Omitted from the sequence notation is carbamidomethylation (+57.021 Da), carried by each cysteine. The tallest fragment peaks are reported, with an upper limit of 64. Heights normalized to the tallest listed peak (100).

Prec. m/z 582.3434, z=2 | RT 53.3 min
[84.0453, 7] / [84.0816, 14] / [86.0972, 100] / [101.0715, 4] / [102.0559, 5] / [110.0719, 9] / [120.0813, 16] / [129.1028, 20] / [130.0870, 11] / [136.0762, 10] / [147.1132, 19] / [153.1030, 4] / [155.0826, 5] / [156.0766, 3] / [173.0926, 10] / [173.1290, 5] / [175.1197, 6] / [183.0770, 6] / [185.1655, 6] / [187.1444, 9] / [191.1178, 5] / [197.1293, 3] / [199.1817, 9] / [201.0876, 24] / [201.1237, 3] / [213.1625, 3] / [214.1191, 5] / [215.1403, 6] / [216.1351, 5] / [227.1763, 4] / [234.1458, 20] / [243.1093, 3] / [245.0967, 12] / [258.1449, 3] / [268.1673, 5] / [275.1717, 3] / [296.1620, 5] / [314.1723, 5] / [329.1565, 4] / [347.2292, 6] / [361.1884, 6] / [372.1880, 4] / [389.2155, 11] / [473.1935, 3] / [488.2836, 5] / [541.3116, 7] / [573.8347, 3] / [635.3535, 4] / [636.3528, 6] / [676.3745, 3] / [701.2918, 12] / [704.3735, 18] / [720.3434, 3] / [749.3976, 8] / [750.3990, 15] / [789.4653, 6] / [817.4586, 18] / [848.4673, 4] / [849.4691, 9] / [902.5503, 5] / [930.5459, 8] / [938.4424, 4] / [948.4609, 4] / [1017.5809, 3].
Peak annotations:
84.0816	K-NH3 immonium
86.0972	L/I immonium
129.1028	y(1)-H2O
130.0870	y(1)-NH3
136.0762	Y immonium
147.1132	y(1)
173.1290	internal LS-CO
185.1655	internal VI-CO
199.1817	internal IL-CO
201.1237	internal LS
213.1625	internal VI
216.1351	y(2)-H2O
227.1763	internal IL
234.1458	y(2)
329.1565	b(3)
347.2292	y(3)
541.3116	b(5)
573.8347	precursor-NH3++
676.3745	a(6)
704.3735	b(6)
789.4653	a(7)
817.4586	b(7)
902.5503	a(8)
930.5459	b(8)
1017.5809	b(9)
Call: RGDVIYILSK
Assignment confidence: 99%
Other contenders: none
Modified residues: none
Elemental formula: C53H90N14O15
Precursor error: +1.1 ppm
Explained intensity: 54%
Cleavages seen: 6 of 9
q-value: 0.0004
Protein match: Src kinase-associated phosphoprotein 2 (SKAP2, O75563)
Organism: Homo sapiens
Neutral mass: 1162.672 Da
Residues the ladder does not order: R1-D3, V4-I5
Likely co-fragmented peptide: EAIVNFVNQK, 2+, precursor 581.32. Ions: b(2) 201.0876, y(2) 275.1717, b(3) 314.1723, y(3) 389.2155, y(4) 488.2836, y(5) 635.3535, y(6) 749.3976, y(7) 848.4673

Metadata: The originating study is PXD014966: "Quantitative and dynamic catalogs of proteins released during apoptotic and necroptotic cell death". Sample source (organism): Homo sapiens. The protein sample was treated with trypsin for digestion. The spectra were recorded with HCD fragmentation.